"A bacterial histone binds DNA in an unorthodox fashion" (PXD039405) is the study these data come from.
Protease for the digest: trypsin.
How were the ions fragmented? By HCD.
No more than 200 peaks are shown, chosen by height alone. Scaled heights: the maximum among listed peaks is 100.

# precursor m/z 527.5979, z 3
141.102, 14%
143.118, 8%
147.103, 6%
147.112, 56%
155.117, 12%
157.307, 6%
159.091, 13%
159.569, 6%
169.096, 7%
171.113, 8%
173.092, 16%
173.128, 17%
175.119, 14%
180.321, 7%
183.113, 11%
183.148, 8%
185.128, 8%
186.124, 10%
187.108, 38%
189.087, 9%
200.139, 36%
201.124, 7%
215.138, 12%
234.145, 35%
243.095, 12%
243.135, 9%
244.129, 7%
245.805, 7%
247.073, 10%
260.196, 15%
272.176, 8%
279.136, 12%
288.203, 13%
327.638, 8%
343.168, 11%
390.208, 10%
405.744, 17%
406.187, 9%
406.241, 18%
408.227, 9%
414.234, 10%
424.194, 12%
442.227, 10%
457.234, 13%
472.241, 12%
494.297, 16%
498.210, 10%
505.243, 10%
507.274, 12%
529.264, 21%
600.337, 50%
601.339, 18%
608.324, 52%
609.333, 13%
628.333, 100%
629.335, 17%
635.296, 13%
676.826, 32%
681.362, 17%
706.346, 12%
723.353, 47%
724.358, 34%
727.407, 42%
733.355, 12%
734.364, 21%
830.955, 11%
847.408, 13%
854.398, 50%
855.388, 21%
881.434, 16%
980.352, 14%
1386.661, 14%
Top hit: K[Carboxymethyl]GLDGVVMDTSSVSK
Probability correct: 75%
Other contenders: another sequence or form - 25%
Annotation: 628.333 b6, 147.112 y1, 608.324 y6, 854.398 y8, 600.337 a6, 723.353 y7, 727.407 b7, 234.145 y2, 724.358 y7 iso1, 529.264 b5, 601.339 a6 iso1, 629.335 b6 iso1, 609.333 y6 iso1, 507.274 y5, 472.241 b4, 244.129 b2